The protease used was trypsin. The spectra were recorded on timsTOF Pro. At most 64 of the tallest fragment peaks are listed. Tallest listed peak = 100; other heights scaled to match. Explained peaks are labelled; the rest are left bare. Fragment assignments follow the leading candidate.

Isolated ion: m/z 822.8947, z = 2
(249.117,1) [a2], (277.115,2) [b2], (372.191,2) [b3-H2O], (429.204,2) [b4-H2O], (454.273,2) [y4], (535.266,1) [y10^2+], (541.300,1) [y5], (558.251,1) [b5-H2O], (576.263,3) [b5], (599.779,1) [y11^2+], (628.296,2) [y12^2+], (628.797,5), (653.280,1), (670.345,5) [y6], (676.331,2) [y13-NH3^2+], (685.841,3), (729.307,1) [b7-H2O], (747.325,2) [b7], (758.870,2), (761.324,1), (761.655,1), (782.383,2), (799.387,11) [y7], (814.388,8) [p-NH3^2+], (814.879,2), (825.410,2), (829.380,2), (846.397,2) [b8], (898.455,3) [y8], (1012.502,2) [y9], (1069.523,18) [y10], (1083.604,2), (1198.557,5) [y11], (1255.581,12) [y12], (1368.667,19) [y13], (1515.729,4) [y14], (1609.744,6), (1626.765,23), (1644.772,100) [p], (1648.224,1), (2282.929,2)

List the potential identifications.
1) EFLGEGNVEESAHVK, probability 0.99

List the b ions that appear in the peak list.
b2, b5, b7 and b8.

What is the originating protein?
Uncharacterized protein (PDIGIT_LOCUS5187, A0A9W4U9J2), residues 104 to 118.

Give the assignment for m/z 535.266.
The m/z 535.266 peak is y10^2+, meaning the last 10 residues (GNVEESAHVK), charge 2+.

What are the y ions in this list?
y4, y5, y6, y7, y8, y9, y10, y11, y12, y13 and y14.